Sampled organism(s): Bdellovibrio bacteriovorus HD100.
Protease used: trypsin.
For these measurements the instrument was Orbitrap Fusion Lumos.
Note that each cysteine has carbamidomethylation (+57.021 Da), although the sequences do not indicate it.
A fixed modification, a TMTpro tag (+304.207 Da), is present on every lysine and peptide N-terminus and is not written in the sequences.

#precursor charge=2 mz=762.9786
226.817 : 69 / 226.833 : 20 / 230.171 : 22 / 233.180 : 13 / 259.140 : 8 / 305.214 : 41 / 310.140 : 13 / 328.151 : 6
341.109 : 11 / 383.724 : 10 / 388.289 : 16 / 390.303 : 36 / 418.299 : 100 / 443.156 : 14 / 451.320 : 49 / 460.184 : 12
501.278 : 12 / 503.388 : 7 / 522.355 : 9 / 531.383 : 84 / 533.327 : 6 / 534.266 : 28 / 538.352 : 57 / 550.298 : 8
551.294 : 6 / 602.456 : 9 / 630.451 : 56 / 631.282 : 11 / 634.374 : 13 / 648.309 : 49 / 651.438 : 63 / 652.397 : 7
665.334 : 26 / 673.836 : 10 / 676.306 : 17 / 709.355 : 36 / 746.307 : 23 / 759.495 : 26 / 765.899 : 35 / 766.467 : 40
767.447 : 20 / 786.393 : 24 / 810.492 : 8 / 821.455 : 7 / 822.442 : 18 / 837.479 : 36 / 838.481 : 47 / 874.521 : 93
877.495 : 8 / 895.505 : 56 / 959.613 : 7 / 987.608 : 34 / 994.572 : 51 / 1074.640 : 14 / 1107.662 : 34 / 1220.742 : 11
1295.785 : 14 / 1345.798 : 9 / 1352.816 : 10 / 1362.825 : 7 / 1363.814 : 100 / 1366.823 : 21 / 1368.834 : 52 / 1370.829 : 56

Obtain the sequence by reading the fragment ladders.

The neutral mass of the precursor (m/z 762.9786, 2+) is 1523.943 Da.

We read the y series from the C-terminus, starting from water plus a proton (19.018):
y1 451.320: +432.302 = K(+304.21)
y2 538.352: +87.032 = S
y3 651.438: +113.086 = L/I
y4 766.467: +115.029 = D
y5 895.505: +129.038 = E
y6 994.572: +99.067 = V
y7 1107.662: +113.090 = L/I
Between the last y ion and the whole peptide (MH+): 417.29 = L/I with the terminal +304.21

b series read N-terminus first; origin at a proton (1.007):
b1 418.299: +417.292 = L/I with the terminal +304.21
b2 531.383: +113.084 = L/I
b3 630.451: +99.068 = V
b4 759.495: +129.044 = E
b5 874.521: +115.026 = D
b6 987.608: +113.087 = L/I
b7 1074.640: +87.032 = S
Beyond the last b ion, up to the whole peptide (MH+, less water): 432.30 = K(+304.21)

LLVEDISK, calculated mass 1523.942 Da, is the peptide that was matched. These steps cannot tell L from I.

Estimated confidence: secure
Identified fragments: y1 = 451.320, y2 = 538.352, y3 = 651.438, y4 = 766.467, y5 = 895.505, y6 = 994.572, y7 = 1107.662, b1 = 418.299, b2 = 531.383, b3 = 630.451, b4 = 759.495, b5 = 874.521, b6 = 987.608, b7 = 1074.640, y5-H2O = 877.495, a1 = 390.303, a2 = 503.388, a3 = 602.456, a6 = 959.613, cleaved tag = 305.214